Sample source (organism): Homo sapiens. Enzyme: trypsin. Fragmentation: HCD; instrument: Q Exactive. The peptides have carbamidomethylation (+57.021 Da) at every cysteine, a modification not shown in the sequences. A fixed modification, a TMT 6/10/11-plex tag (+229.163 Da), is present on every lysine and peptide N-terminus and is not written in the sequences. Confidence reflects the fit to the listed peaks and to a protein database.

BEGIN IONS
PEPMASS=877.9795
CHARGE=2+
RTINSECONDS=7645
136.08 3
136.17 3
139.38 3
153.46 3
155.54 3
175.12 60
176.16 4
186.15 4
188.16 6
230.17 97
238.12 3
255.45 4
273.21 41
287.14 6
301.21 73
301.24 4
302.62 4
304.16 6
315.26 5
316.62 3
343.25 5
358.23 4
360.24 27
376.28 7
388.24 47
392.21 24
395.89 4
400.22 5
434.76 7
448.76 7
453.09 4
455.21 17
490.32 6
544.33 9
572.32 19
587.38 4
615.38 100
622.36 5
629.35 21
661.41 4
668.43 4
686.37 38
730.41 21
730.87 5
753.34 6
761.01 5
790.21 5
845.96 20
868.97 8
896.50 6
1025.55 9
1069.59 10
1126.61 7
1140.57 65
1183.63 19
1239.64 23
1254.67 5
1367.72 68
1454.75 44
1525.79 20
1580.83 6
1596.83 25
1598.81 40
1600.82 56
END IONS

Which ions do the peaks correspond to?
175.12	y1
304.16	y2
615.38	y5
730.41	y6
1069.59	y9
1126.61	y10
1183.63	y11
1254.67	y12
1367.72	y13
1454.75	y14
301.21	b1
388.24	b2
572.32	b4
629.35	b5
686.37	b6
896.50	b8
1025.55	b9
1140.57	b10
1239.64	b11
1580.83	b14
287.14	y2-17
400.22	y3-17
273.21	a1
360.24	a2
544.33	a4
868.97	prec-18^2
455.21	int. PLED
230.17	whole tag

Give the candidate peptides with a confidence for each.
ASP[Oxidation]AGGPLEDVVIER
Confidence: 0.90

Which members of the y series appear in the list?
y1, y2, y5, y6, y9, y10, y11, y12, y13 and y14.

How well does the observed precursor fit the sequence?
The m/z calculates to 877.9779, so the error is +1.8 ppm.

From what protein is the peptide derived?
Peptidyl-prolyl cis-trans isomerase FKBP10 (FKBP10, Q96AY3), residues 34 to 48.

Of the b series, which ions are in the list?
b1, b2, b4, b5, b6, b8, b9, b10, b11 and b14.